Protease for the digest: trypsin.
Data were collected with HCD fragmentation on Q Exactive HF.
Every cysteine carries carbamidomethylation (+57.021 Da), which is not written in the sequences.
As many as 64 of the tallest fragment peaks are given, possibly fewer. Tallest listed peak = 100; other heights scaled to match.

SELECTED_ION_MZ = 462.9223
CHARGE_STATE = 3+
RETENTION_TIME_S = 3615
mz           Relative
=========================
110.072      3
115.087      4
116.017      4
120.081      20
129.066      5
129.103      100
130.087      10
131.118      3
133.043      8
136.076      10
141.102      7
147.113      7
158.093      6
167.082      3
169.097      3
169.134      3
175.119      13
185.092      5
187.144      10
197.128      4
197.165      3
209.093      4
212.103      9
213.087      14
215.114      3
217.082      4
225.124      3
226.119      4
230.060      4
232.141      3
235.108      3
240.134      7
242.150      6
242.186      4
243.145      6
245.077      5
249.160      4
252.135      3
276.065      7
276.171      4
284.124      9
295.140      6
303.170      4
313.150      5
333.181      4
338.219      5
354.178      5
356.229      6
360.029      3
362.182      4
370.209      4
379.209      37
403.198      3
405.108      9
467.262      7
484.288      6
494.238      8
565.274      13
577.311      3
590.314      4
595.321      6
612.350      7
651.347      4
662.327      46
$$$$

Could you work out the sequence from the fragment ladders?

Precursor m/z = 462.9223, charge = 3+, neutral mass = 1385.745 Da.

Reading from the C-terminal end, the y series starts at water plus a proton (19.018):
y1 175.119: +156.101 = R
y2 232.141: +57.022 = G
y3 379.209: +147.068 = F
y4 494.238: +115.029 = D
y5 565.274: +71.036 = A
y6 662.327: +97.053 = P
Subtracting the last y ion from MH+: 724.43 = unidentified residues

Reading from the N-terminal end, the b series starts at a proton (1.007):
b2 243.145: +242.138 = a gap (could be E + L/I, or K + N, in either order)
b3 356.229: +113.084 = L/I
b4 484.288: +128.059 = Q
b5 612.350: +128.062 = Q

Given the precursor mass, the b ion at 612.350 and the y ion at 662.327 break bonds that are 113.08 apart: L/I

These singly charged ions give only part of the sequence: [242.138]LQQLPADFGR. Read L as L or I.

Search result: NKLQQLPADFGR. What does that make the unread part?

242.138 = NK (calculated 242.138)
The peptide's calculated mass is 1385.742 Da.

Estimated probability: 99%
Fragment assignments: 175.12 is y1; 232.14 is y2; 379.21 is y3; 494.24 is y4; 565.27 is y5; 662.33 is y6; 243.15 is b2; 356.23 is b3; 484.29 is b4; 612.35 is b5; 158.09 is y1-NH3; 215.11 is y2-NH3; 362.18 is y3-NH3; 226.12 is b2-NH3; 338.22 is b3-H2O; 467.26 is b4-NH3; 595.32 is b5-NH3; 284.12 is internal-PAD; 370.21 is internal-LQQ; 120.08 is imm(F)